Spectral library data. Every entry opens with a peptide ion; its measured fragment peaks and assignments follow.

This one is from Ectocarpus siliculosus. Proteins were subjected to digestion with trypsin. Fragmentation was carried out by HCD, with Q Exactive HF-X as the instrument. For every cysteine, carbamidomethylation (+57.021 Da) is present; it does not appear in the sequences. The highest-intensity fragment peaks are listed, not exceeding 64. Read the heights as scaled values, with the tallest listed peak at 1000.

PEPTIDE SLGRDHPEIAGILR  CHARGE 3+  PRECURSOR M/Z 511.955
110.0715,52 <immonium H>
120.0813,81
123.1172,54
129.1024,154
130.0861,40
136.0760,149
143.1174,34
147.1127,49
157.0972,35
159.0764,47
169.0609,98
173.1287,74 <a2>
175.1192,115 <y1>
185.0919,58
187.0715,385
193.0973,450
199.1075,58
202.1078,77
215.5771,40
221.0922,502
227.1030,148
254.1495,65
284.1868,71
284.6826,37
300.1557,63
311.1959,39
319.1974,64
319.6726,52
320.1626,39
330.6766,86
351.1949,98
351.6968,228
355.1962,34
362.6761,1000
432.7215,56
434.7670,114 <y8 2+>
446.7183,119 <b8 2+>
458.3083,92 <y4>
466.2286,35
483.3370,45
489.3101,77
490.3073,58
503.2581,35 <b9 2+>
529.2706,48 <b5>
529.3454,136 <y5>
540.2590,112
563.2897,57
567.2880,39 <b11 2+>
604.3289,40
605.3362,61
627.2910,216
637.2769,34
638.3394,61 <a6>
642.4313,155 <y6>
660.3459,354
666.3318,262 <b6>
684.3743,39
701.3820,322
702.3856,702
716.8800,36
724.3443,780
771.4723,83 <y7>
801.4547,62
868.5222,49 <y8>
Assignment confidence: very high

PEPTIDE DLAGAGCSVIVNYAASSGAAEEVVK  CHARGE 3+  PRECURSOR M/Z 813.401
173.1287,821 <y3 2+>
201.1236,1000 <a2>
214.1187,272 <int(VN)>
229.1184,697 <b2>
235.1078,112 <int(YA)>
246.1813,167 <y2>
250.1184,200 <int(NY-CO)>
261.0903,121
278.1134,122 <int(NY)>
300.1561,221 <b3>
301.1876,148
345.2504,128 <y3>
349.1507,132 <int(NYA)>
357.1767,231 <b4>
375.1283,114
377.1828,89 <int(VNY)>
400.2212,164 <a5>
428.2127,268 <b5>
429.2065,98
474.2918,195 <y4>
557.2543,114
603.3444,219
645.2828,165
660.8168,146
674.3735,322 <y6>
716.3386,115
732.3158,107
744.3643,93
745.4097,242 <y7>
788.4168,97
802.4324,803 <y8>
804.4283,93
831.3682,283 <b9>
889.4617,625 <y9>
893.4214,152
921.4538,123
926.4367,132 <b10-H2O>
929.4424,90
931.4257,95
944.4493,411 <b10>
976.4958,923 <y10>
1018.1141,102
1021.4651,94
1029.5184,108 <y11-H2O>
1043.5231,209 <b11>
1047.5333,987 <y11>
1050.4948,151
1057.4580,122
1057.9456,100
1062.4801,121
1100.5416,89
1106.9764,124
1118.5691,527 <y12>
1157.5610,321 <b12>
1180.5387,156
1181.0232,109
1216.0452,181
1216.5441,306
1217.0309,232
1265.5708,93
1281.6366,174 <y13>
1377.6132,97
1395.6783,185 <y14>
1494.7144,101
Assignment confidence: very high

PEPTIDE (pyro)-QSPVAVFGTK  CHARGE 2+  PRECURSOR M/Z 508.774
72.0814,90 <immonium V>
81.0705,228
84.0814,229 <immonium K-NH3>
86.0970,360
95.0861,44
102.0554,47
102.0917,81
114.5655,77
120.0810,142 <immonium F>
123.1171,692
129.1026,108 <y1-H2O>
133.0434,40
136.0757,82
143.0942,352
143.1174,57
145.0498,165
147.1130,99 <y1>
156.1026,41
162.0765,54
166.1592,95
169.1334,265
173.1286,211
175.1196,41
184.1333,213
197.1278,99
201.1236,67
202.1074,1000
210.0254,312
212.0210,84
215.1393,47
216.1222,103
227.1021,90
227.1388,74
228.1237,41
245.1500,140
258.1450,49
278.1140,62 <b3-H2O>
284.1859,232
284.5179,48
284.6833,315
296.1239,94 <b3>
297.6918,40
305.1814,74 <y3>
324.2171,61
325.7228,91
346.1501,103
367.1982,110 <a4>
367.2591,59
369.1899,53
384.7354,110
395.1918,177 <b4>
409.7436,174 <y8 2+>
426.2728,70
452.2500,220 <y4>
466.2321,81 <b5>
485.2858,200
551.3193,109 <y5>
567.3677,52
622.3567,259 <y6>
646.3696,93
676.2841,51
685.3898,49
721.4222,75 <y7>
816.4742,96
Assignment confidence: very high

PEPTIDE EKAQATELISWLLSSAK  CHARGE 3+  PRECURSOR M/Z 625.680
129.1020,443 <y1-H2O>
130.0861,199 <y1-NH3>
134.9921,125
136.0613,115
136.0757,327
147.1124,205 <y1>
159.0912,512 <immonium W>
175.1190,346
185.1272,144
194.6245,111
199.1814,244
201.1241,169 <y2-NH3>
202.1072,1000
210.0251,167
218.1511,143 <y2>
227.1744,175
233.1645,321
261.1602,167
274.1192,218
277.6528,131
284.1857,282
284.6808,266
285.0605,138
302.2473,157
302.2827,463
325.7207,189
334.1331,161
367.2509,141
384.7378,177
387.1989,141 <int(ISW)>
389.4293,133
392.2165,393 <y4>
414.5596,137
425.7743,239
485.2809,200
505.2953,479 <y5>
526.3227,366
567.3647,149
597.3002,129
609.2438,227
615.3299,157
618.3796,610 <y6>
629.3210,127 <b6>
646.7362,153
758.3677,273 <b7>
804.4576,309 <y7>
853.4411,210 <b8-H2O>
871.4398,414 <b8>
873.4702,164 <y8-H2O>
891.4932,887 <y8>
968.5518,285
992.5547,274
1004.5709,273 <y9>
1394.1184,135
Assignment confidence: very high